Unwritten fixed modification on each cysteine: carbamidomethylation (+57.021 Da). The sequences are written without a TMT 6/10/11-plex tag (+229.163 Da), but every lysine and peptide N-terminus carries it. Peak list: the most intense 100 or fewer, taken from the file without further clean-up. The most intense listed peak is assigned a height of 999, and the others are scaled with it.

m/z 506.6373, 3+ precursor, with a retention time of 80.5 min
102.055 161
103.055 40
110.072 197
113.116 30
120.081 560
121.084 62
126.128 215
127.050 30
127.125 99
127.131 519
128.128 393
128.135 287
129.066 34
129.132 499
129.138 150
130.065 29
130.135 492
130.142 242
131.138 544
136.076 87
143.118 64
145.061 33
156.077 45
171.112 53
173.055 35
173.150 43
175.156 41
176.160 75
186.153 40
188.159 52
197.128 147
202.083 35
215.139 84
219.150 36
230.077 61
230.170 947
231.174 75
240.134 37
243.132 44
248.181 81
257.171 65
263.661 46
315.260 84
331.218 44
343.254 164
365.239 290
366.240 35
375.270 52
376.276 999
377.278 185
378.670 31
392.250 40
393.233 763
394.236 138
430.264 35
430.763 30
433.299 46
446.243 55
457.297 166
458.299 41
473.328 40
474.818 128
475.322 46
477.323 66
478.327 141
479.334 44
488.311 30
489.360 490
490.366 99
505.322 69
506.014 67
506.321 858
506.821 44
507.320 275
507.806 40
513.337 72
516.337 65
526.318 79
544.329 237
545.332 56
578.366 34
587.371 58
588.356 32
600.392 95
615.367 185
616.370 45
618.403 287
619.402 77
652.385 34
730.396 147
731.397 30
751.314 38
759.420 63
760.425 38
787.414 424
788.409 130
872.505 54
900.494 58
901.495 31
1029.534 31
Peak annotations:
376.276 → y1
489.360 → y2
618.403 → y3
343.254 → b1
457.297 → b2
544.329 → b3
615.367 → b4
730.396 → b5
787.414 → b6
900.494 → b7
1029.534 → b8
600.392 → y3-H2O
526.318 → b3-H2O
315.260 → a1
516.337 → a3
587.371 → a4
759.420 → a6
872.505 → a7
102.055 → Imm-E
230.170 → whole tag
126.128 → reporter ion
127.125 → reporter ion
127.131 → reporter ion
128.128 → reporter ion
128.135 → reporter ion
129.132 → reporter ion
129.138 → reporter ion
130.135 → reporter ion
130.142 → reporter ion
131.138 → reporter ion
231.174 → whole tag 13C
377.278 → y1 13C
458.299 → b2 13C
490.366 → y2 13C
545.332 → b3 13C
616.370 → b4 13C
619.402 → y3 13C
731.397 → b5 13C
760.425 → a6 13C
901.495 → b7 13C
Peptide matches:
1. INSAN(deam)GLEIK (confidence 99%)
Elemental formula: C61[13C]8H118N14[15N]2O21; Calculated mass: 1516.8867 Da; Precursor mass error: +2.2 ppm; Intensity explained: 60%; Bond coverage: 9 of 9; Precursor neutral mass: 1516.890 Da

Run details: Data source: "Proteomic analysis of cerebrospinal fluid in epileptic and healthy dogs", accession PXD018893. The analysed material came from Canis lupus familiaris. Cerebrospinal fluid proteomes of healthy dogs, dogs with idiopathic epilepsy with or without antiepileptic medication, and dogs with seizures due to structural brain abnormalities were compared. Individual samples were TMT-labelled and multiplexed with a pooled internal standard. CSF proteins (35 µg) reduced, alkylated, acetone-precipitated, trypsin-digested, TMT sixplex labelled with pooled internal standard; nanoLC on 50 cm PepMap C18, 120 min gradient, Q Exactive Plus positive mode DDA Top8 with HCD. The sample: material: cerebrospinal fluid. Enzyme used for proteolysis: trypsin. Instrument of acquisition: Q Exactive Plus.